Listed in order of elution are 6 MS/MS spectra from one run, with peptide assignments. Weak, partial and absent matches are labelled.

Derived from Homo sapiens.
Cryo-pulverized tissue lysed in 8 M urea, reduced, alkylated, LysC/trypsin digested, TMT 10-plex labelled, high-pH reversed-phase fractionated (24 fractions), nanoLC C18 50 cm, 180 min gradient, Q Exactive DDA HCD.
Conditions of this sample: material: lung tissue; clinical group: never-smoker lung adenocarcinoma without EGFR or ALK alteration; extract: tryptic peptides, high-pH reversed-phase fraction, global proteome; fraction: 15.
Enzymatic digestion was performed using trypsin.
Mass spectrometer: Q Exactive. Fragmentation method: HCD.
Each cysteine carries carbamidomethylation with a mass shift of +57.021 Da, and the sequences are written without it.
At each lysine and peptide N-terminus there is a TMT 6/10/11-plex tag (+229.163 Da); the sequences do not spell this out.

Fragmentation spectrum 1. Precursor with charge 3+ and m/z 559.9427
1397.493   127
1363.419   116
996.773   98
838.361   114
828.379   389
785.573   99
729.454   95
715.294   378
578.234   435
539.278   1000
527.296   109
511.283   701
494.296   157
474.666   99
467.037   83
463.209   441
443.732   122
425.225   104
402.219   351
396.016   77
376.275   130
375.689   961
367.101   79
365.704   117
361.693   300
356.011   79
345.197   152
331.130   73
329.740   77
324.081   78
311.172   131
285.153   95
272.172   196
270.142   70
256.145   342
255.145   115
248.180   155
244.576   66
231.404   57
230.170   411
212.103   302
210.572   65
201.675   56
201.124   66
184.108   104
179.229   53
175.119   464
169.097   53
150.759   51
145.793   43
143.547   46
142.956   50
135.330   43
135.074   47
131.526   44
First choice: DGHPNVLHDCQR selected as M+1 0.99
Modifications: only the fixed ones
Calculated mass: 1675.8052 Da
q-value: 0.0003
Taxon: Homo sapiens
Peak labels: 175.119 y1 | 184.108 PN-CO internal | 212.103 PN internal | 230.170 intact tag | 270.142 b3++ | 311.172 PNV internal | 345.197 b1 | 375.689 b5++ | 402.219 b2 | 425.225 b6++ | 463.209 y3 | 511.283 a3 | 539.278 b3 | 578.234 y4 | 715.294 y5 | 828.379 y6

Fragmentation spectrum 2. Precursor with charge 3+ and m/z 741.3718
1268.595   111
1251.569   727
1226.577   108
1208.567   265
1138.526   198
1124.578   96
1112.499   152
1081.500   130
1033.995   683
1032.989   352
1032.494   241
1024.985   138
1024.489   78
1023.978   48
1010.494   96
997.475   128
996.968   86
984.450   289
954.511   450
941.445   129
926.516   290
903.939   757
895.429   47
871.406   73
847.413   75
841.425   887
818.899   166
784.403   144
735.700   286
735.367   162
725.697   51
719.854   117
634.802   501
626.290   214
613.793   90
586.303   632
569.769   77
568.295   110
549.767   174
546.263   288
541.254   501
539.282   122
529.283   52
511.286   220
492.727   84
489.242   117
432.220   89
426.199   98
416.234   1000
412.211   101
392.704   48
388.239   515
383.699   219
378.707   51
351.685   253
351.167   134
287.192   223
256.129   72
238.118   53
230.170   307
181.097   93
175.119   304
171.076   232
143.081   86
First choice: GEP[Oxidation]GPTGLP[Oxidation]GPP[Oxidation]GERGGP[Oxidation]GSR 0.75; alternatively none of these 0.25
Peak labels: 143.081 P[Oxidation]G-CO internal | 171.076 P[Oxidation]G internal | 175.119 y1 | 230.170 intact tag | 238.118 GPT-H2O internal | 256.129 GPT internal | 287.192 b1 | 351.685 y7++ | 388.239 a2 | 416.234 b2 | 426.199 P[Oxidation]GPTG internal | 432.220 y4 | 489.242 y5 | 492.727 y10-NH3++ | 529.283 b3 | 539.282 P[Oxidation]GPTGL internal | 541.254 y11-NH3++ | 546.263 y6 | 549.767 y11++ | 568.295 b4-H2O | 569.769 y12-NH3++ | 586.303 b4 | 626.290 y13-NH3++ | 634.802 y13++ | 719.854 y15++ | 735.367 parent-H2O+++ | 735.700 parent-NH3+++ | 784.403 b6 | 818.899 y17++ | 841.425 b7 | 847.413 y18++ | 871.406 y9-NH3 | 895.429 y19-NH3++ | 903.939 y19++ | 926.516 a8 | 954.511 b8 | 984.450 y10-NH3 | 1024.489 b20++ | 1024.985 b20++ M+1 | 1081.500 y11-NH3 | 1124.578 b10 | 1138.526 y12-NH3 | 1251.569 y13-NH3 | 1268.595 y13

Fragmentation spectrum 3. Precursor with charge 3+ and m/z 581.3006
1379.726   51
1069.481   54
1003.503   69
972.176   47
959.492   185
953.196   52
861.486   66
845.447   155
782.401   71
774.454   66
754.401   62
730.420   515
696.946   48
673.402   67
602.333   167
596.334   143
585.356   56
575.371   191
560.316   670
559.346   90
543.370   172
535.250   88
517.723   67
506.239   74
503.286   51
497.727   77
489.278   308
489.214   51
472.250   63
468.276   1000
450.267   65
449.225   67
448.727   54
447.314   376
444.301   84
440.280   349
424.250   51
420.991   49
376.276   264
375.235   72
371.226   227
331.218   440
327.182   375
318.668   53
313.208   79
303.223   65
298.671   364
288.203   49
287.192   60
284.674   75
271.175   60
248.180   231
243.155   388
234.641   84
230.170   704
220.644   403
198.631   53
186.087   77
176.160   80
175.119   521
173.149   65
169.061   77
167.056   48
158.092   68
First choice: THQGENN[Deamidated]GLANSIR selected as M+1 0.90
Modifications: deamidation on N7
Calculated mass: 1739.8754 Da
Taxon: Homo sapiens
Peak labels: 158.092 y1-NH3 | 175.119 y1 | 186.087 QG internal | 230.170 intact tag | 234.641 b2++ | 271.175 y2-NH3 | 288.203 y2 | 298.671 b3++ | 303.223 a1 | 318.668 b4-NH3++ | 327.182 b4++ | 331.218 b1 | 375.235 y3 | 440.280 a2 | 448.727 b6++ | 449.225 b6++ M+1 | 450.267 b2-H2O | 468.276 b2 | 472.250 y4-NH3 | 489.278 y4 | 497.727 b7-NH3++ | 506.239 b7++ | 560.316 y5 | 596.334 b3 | 673.402 y6 | 730.420 y7 | 754.401 a5 | 782.401 b5 | 845.447 y8 | 959.492 y9

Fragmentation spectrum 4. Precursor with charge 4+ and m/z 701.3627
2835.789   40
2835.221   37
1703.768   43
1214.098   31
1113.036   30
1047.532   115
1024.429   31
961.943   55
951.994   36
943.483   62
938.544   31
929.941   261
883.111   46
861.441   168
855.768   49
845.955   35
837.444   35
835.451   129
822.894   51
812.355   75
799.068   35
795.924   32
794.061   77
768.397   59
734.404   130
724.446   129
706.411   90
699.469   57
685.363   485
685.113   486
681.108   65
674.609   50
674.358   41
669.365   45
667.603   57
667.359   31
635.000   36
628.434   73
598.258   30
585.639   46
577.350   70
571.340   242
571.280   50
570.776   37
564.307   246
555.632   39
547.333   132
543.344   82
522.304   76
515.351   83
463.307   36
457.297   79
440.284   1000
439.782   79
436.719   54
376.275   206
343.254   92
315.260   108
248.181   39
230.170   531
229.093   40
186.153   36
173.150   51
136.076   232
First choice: INNYTPDM[Oxidation]NREDVDYAIRK selected as M+1 0.98
Modifications: oxidation on M8
Calculated mass: 2800.4220 Da
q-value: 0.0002
Taxon: Homo sapiens
Peak labels: 136.076 immonium Y | 229.093 NN internal | 230.170 intact tag | 315.260 a1 | 343.254 b1 | 376.275 y1 | 440.284 y5++ | 457.297 b2 | 515.351 y2-NH3 | 543.344 a3 | 547.333 y7++ | 571.340 b3 | 585.639 y12+++ | 628.434 y3-NH3 | 669.365 y9++ | 685.113 parent-CH4SO++++ | 685.363 parent-CH4SO++++ M+1 | 699.469 y4-NH3 | 706.411 a4 | 734.404 b4 | 795.924 y11-NH3++ | 835.451 b5 | 961.943 b14++ | 1047.532 b7

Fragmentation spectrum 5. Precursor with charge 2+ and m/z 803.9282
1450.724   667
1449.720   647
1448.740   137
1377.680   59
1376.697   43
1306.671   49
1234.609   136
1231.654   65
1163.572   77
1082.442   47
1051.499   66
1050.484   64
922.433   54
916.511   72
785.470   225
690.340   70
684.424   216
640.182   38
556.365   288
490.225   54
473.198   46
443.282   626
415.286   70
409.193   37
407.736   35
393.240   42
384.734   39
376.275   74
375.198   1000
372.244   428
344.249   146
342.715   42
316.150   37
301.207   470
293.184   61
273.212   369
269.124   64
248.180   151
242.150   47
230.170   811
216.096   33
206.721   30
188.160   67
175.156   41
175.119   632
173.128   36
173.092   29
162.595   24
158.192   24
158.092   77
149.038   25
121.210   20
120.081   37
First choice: AAAIQTMSLDAER selected as M+1 0.99
Modifications: only the fixed ones
Calculated mass: 1604.8395 Da
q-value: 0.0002
Taxon: Homo sapiens
Peak labels: 158.092 y1-NH3 | 175.119 y1 | 230.170 intact tag | 242.150 IQ internal | 273.212 a1 | 301.207 b1 | 316.150 SLD internal | 344.249 a2 | 372.244 b2 | 375.198 y3 | 415.286 a3 | 443.282 b3 | 473.198 y4-NH3 | 490.225 y4 | 556.365 b4 | 684.424 b5 | 690.340 y6 | 785.470 b6 | 916.511 b7 | 922.433 y8 | 1050.484 y9 | 1163.572 y10 | 1231.654 b10 | 1234.609 y11

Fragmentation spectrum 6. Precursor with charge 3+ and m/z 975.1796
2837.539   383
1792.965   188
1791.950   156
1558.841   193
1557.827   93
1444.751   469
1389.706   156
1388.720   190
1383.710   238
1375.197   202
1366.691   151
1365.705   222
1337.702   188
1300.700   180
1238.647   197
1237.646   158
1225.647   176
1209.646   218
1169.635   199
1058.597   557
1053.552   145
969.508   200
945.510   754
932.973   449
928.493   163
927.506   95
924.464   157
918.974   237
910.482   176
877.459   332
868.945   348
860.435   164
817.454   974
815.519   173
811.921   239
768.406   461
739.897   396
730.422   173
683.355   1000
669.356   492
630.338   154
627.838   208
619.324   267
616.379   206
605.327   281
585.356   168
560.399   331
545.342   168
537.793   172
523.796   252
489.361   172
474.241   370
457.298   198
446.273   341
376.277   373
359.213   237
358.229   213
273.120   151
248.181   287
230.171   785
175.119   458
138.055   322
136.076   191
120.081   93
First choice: EDRPISFYQLGSNQLQSNAVSLAR selected as M+1 0.99
Modifications: only the fixed ones
Calculated mass: 2921.5198 Da
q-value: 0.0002
Taxon: Homo sapiens
Peak labels: 120.081 immonium F | 136.076 immonium Y | 175.119 y1 | 230.171 intact tag | 273.120 SNA internal | 359.213 b1 | 446.273 y4 | 474.241 b2 | 537.793 b7++ | 545.342 y5 | 616.379 y6 | 619.324 b8++ | 630.338 b3 | 683.355 b9++ | 730.422 y7 | 739.897 b10++ | 768.406 b11++ | 811.921 b12++ | 817.454 y8 | 860.435 b13-NH3++ | 868.945 b13++ | 910.482 b6-NH3 | 924.464 b14-NH3++ | 927.506 b6 | 928.493 y9-NH3 | 932.973 b14++ | 945.510 y9 | 1053.552 b16++ | 1058.597 y10 | 1169.635 y11-NH3 | 1209.646 a8 | 1237.646 b8 | 1238.647 b8 M+1 | 1300.700 y12 | 1337.702 a9 | 1365.705 b9 | 1444.751 y14 | 1557.827 y15 | 1558.841 y15 M+1